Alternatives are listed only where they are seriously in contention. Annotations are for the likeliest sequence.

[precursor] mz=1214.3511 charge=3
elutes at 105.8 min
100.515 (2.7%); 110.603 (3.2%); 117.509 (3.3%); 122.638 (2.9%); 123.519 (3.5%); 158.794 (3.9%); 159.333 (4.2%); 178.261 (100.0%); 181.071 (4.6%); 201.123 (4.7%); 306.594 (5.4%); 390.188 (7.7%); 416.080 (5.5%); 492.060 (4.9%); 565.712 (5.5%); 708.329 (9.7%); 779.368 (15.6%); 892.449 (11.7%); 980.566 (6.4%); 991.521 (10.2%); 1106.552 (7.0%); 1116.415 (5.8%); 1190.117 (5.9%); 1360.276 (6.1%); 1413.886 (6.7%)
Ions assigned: 708.329 b4 | 779.368 b5 | 892.449 b6 | 991.521 b7 | 1106.552 b8
Potential peptides:
#1 (tmtpro)-GGC(cam)EAIVDTGTSLLVGPVEEVK(tmtpro)ELQK(tmtpro) (tentative, 60%)
Precursor neutral mass: 3640.031 Da

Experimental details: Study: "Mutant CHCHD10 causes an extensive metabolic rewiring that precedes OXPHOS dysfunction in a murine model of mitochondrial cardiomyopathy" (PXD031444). Taxon: Mus musculus. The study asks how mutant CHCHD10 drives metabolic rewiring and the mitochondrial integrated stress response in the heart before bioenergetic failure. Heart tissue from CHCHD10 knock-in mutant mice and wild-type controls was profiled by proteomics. Sample conditions: material: heart. Cleavage enzyme: trypsin. Precursors were fragmented using HCD; instrument: Orbitrap Fusion Lumos.